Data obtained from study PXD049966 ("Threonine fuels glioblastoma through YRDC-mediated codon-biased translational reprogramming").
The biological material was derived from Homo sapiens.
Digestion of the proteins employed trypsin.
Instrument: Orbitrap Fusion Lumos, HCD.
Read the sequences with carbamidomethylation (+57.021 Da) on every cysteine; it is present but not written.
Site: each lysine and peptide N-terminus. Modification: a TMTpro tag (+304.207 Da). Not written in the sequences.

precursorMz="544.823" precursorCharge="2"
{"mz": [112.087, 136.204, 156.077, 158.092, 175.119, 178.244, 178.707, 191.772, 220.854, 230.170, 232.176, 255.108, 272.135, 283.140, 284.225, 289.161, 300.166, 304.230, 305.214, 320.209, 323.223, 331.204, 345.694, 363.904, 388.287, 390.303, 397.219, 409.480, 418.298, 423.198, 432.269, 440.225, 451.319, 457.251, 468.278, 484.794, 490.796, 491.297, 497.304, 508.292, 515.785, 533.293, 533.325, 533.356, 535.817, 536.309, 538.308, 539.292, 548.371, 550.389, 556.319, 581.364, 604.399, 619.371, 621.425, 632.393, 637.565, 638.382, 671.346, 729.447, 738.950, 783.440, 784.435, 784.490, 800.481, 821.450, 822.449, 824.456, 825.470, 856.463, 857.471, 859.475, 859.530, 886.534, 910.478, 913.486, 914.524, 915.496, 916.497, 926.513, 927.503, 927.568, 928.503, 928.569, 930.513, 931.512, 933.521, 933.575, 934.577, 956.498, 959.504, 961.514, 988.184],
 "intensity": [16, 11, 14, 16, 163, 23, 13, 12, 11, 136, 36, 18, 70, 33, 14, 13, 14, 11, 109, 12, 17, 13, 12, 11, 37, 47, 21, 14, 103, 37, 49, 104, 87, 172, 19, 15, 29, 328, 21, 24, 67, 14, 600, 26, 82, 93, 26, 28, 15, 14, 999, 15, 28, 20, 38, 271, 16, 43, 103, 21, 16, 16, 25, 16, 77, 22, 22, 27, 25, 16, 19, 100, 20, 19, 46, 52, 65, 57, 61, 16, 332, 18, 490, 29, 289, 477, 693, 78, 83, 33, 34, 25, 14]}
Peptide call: IDVPANR, confident, 99%
Modifications: only the fixed ones
Monoisotopic mass: 1087.6310 Da
Intensity explained: 42%
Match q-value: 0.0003
Protein: Phenylalanine--tRNA ligase beta subunit (FARSB, Q9NSD9)
Protein positions: 65-71
Taxon: Homo sapiens
Observed mass: 1087.631 Da
Ion assignments: 112.087 = R-NH3 immonium; 158.092 = y1-NH3+; 175.119 = y1+; 272.135 = y2-NH3+; 283.140 = PAN internal; 289.161 = y2+; 305.214 = cleaved tag; 390.303 = a1+; 418.298 = b1+; 440.225 = y4-NH3+; 457.251 = y4+; 533.325 = b2+; 535.817 = p-H2O++; 536.309 = p-NH3++; 539.292 = y5-NH3+; 556.319 = y5+; 604.399 = a3+; 632.393 = b3+; 671.346 = y6+; 729.447 = b4+; 800.481 = b5+; 886.534 = a6+; 914.524 = b6+